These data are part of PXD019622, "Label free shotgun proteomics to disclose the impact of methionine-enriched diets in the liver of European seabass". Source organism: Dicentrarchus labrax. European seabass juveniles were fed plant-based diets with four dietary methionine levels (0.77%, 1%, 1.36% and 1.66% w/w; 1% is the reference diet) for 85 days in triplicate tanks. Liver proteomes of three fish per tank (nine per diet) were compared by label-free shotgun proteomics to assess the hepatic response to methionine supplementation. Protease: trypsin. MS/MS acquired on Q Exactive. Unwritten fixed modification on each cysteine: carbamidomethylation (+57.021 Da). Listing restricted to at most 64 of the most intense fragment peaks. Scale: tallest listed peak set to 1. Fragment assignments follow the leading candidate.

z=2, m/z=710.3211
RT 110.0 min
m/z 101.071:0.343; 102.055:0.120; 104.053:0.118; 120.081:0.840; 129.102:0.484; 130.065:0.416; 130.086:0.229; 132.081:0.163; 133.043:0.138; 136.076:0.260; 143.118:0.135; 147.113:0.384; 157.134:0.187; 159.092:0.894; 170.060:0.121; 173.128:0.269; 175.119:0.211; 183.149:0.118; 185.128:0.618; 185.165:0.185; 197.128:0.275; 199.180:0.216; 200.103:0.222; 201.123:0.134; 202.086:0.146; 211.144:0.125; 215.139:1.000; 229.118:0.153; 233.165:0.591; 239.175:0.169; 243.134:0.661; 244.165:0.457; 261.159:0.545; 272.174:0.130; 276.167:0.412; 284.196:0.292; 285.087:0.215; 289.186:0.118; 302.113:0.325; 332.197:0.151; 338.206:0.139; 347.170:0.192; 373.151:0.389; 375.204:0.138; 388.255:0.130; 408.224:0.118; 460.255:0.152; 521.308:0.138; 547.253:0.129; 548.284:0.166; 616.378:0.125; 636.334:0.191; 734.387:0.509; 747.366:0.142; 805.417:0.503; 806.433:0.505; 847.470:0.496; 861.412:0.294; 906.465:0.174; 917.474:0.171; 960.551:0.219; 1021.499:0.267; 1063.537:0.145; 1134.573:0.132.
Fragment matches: {"imm M": 104.053, "y1-H2O+": 129.102, "y1-NH3+": 130.086, "y1+": 147.113, "imm W": 159.092, "y2+": 244.165, "b2+": 302.113, "b3+": 373.151, "y3+": 375.204, "y5+": 547.253, "y7+": 747.366, "y8+": 861.412}
Sequence: WDAWNSLGDMPK
Confidence: 0.99
Modified residues: none
Chemical formula: C64H90N16O19S
Calculated mass: 1418.6289 Da
Bonds covered: 8 of 11
Protein: Acyl-CoA-binding domain-containing protein 5 (ACBD5A, E6ZJB2)
Position in protein: 73-84
Species: Dicentrarchus labrax